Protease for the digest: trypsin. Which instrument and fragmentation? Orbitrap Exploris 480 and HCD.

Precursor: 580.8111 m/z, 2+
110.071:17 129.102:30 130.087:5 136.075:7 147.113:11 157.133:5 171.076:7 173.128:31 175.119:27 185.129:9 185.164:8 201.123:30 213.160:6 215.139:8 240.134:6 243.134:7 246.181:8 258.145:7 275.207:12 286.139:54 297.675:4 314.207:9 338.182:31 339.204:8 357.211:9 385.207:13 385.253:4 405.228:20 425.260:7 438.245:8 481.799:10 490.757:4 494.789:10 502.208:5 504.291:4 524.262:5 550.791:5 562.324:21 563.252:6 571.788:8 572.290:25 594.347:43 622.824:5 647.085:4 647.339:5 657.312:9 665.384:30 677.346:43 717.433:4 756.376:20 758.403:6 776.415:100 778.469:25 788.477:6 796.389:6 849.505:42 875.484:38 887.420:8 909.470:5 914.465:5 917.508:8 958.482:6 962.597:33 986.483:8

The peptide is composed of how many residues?
Residues: 11.

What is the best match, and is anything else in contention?
GDLVVDSAEKK - 0.99

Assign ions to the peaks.
y1-H2O+ at 129.102 | y1-NH3+ at 130.087 | y1+ at 147.113 | a3+ at 258.145 | y2+ at 275.207 | b3+ at 286.139 | a4+ at 357.211 | b4+ at 385.207 | y8++ at 438.245 | y9++ at 494.789 | y5+ at 562.324 | y6+ at 677.346 | y7-H2O+ at 758.403 | y7+ at 776.415 | y8+ at 875.484

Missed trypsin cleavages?
The sequence shows 1: after K10.